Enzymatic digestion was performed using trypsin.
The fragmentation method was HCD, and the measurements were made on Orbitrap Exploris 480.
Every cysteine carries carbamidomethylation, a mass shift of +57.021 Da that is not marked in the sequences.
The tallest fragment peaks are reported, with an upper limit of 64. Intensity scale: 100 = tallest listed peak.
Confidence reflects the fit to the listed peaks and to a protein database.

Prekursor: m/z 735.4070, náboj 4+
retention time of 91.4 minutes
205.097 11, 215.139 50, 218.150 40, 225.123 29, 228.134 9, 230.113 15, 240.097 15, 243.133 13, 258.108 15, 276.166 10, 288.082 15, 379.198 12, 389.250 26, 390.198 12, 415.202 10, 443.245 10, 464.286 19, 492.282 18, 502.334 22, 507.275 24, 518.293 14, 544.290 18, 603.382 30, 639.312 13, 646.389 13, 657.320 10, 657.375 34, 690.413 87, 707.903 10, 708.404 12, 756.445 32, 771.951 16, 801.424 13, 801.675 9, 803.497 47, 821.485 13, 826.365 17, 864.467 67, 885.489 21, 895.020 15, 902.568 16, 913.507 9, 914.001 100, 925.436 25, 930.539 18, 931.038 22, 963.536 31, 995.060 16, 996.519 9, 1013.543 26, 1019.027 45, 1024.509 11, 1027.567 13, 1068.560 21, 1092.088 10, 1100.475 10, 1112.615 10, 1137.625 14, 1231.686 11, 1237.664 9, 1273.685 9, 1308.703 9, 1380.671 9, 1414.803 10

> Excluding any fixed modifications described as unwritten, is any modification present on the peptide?
Yes. On the peptide: deamidation on N16.

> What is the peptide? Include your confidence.
VGMKQIVEQVVGARPN[Deamidated]EAEVLSTILTR (confidence 0.95)

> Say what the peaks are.
TI internal (215.139) | QV internal (228.134) | EQ-28 internal (230.113) | EQ-18 internal (240.097) | EQ internal (258.108) | y2 (276.166) | y3 (389.250) | b8^2+ (443.245) | y4 (502.334) | b9^2+ (507.275) | b5 (544.290) | y5 (603.382) | b6 (657.375) | y6 (690.413) | b7 (756.445) | y7 (803.497) | y16^2+ (864.467) | b8 (885.489) | y8 (902.568) | y17^2+ (914.001) | y18^2+ (963.536) | b9-17 (996.519) | b9 (1013.543) | b19^2+ (1019.027) | y19^2+ (1027.567) | b20^2+ (1068.560) | y20^2+ (1092.088) | b10 (1112.615) | y11 (1231.686)

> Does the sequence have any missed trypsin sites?
The peptide has 1, after K4.

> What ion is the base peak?
At m/z 914.001 the ion is y17^2+, which denotes the last 17 residues (VGARPNEAEVLSTILTR), charge 2+.